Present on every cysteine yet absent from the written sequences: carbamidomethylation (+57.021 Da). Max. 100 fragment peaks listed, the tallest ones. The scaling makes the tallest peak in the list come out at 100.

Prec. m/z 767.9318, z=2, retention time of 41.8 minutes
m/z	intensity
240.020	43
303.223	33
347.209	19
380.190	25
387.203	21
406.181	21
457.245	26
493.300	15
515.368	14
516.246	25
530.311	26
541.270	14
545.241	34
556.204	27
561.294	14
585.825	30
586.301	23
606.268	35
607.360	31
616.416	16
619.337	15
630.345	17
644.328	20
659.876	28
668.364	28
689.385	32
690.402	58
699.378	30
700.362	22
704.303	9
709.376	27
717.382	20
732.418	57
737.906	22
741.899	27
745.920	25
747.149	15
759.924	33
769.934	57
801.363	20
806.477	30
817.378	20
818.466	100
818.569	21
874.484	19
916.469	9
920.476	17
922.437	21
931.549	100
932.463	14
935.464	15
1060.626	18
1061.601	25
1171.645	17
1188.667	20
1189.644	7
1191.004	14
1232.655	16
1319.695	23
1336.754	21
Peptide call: AKFEQLSDTLVKR
ID confidence: confident
Modified residues: none; Chemical formula: C68H115N19O21; Intensity explained: 34%; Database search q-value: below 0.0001; Source protein: Chaperone protein DnaK (dnaK, A5FGL1); Location: 297-309; Organism: Flavobacterium johnsoniae
Ions assigned: 931.549 [y8] | 818.466 [y7] | 732.418 [y12++] | 585.825 [y10-H2O++] | 699.378 [b6-H2O] | 668.364 [y11++] | 530.311 [y9++] | 586.301 [b5-H2O] | 700.362 [b6-NH3] | 717.382 [b6] | 1188.667 [y10] | 347.209 [b3] | 1171.645 [y10-NH3] | 1232.655 [b11] | 616.416 [y5] | 515.368 [y4]

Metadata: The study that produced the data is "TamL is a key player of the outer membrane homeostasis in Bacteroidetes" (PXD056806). The sample was sourced from Flavobacterium johnsoniae. Recorded for this sample: medium: CYE medium. Protease: trypsin. The peptides were measured on timsTOF Pro.